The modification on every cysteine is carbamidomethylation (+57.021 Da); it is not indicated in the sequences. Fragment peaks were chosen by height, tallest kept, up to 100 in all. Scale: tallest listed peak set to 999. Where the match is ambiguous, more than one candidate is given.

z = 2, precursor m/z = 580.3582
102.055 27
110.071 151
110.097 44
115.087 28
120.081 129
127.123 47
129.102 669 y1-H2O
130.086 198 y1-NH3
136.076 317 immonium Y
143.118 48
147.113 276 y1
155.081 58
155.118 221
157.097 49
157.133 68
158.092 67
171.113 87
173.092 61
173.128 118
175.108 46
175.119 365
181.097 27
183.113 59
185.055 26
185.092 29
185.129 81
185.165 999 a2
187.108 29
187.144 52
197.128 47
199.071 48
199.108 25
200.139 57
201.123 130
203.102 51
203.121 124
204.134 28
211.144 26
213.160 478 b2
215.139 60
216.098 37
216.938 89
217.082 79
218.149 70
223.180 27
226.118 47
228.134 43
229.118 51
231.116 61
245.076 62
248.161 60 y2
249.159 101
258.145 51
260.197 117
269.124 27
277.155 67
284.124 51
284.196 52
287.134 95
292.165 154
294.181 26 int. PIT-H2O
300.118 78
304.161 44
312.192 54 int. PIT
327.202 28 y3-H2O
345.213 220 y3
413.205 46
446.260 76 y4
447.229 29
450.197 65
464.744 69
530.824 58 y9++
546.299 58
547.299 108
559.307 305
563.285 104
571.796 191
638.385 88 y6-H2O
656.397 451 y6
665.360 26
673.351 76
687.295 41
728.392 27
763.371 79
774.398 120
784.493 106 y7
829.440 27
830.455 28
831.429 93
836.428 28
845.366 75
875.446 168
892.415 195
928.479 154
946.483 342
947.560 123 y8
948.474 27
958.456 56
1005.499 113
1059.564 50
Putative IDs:
* VLYKPITPTK | weak, 55%
* VLYKPLTPTK | weak, 45%
Observed mass: 1158.702 Da

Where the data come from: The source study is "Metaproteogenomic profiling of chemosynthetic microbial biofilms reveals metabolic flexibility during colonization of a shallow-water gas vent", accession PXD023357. Enzymatic digestion was performed using trypsin.